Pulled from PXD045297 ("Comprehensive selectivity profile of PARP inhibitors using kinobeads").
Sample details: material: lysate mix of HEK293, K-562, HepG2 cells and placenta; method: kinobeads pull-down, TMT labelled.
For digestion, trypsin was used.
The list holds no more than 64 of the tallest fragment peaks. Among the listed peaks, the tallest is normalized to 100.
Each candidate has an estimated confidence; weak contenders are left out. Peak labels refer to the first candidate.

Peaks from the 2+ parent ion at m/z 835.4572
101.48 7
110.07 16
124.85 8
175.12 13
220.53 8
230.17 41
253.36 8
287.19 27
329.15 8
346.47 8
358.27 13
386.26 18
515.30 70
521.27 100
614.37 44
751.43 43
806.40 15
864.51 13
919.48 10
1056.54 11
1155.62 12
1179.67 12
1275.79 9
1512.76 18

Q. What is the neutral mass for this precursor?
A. Multiplying (m/z − 1.00728) by 2 gives a neutral mass of 1668.900 Da.

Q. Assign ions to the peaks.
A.
110.07,imm. H
175.12,y1
230.17,tag ion
287.19,b1
358.27,a2
386.26,b2
515.30,b3
521.27,y5
614.37,b4
751.43,b5
806.40,y8
864.51,b6
919.48,y9
1056.54,y10
1155.62,y11

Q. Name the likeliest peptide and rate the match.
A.
* (+229.16)-GVEVHIVADATSSR (confidence 99%)